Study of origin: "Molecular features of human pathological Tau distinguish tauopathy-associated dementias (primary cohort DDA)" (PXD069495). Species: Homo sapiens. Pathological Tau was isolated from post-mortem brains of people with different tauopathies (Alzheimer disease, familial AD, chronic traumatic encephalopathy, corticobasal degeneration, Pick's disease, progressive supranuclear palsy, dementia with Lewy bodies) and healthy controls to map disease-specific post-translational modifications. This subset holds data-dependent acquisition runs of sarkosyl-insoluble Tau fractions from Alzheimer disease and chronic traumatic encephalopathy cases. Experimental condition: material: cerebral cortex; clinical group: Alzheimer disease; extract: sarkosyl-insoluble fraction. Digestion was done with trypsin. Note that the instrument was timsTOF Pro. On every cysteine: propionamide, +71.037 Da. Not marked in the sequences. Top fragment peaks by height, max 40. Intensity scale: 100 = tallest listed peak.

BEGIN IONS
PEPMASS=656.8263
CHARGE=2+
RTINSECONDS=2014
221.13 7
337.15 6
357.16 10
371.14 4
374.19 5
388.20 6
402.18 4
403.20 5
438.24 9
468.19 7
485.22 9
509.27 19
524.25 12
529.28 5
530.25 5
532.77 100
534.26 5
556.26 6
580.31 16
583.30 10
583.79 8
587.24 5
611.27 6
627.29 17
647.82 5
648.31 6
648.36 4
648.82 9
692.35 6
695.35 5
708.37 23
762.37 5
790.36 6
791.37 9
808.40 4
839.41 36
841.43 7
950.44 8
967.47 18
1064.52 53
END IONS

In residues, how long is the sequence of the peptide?
Number of residues: 11.

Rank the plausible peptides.
FTPQMQAAYQK
Estimated probability: 99%
Close rivals: none found

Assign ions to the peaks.
532.77: y9++
1064.52: y9
839.41: y7
708.37: y6
509.27: y4
967.47: y8
627.29: int(PQMQAA)
580.31: y5
524.25: y9-NH3++
438.24: y3
950.44: y8-NH3
221.13: a2
556.26: int(PQMQA)
648.31: prec-NH3++
647.82: prec-H2O++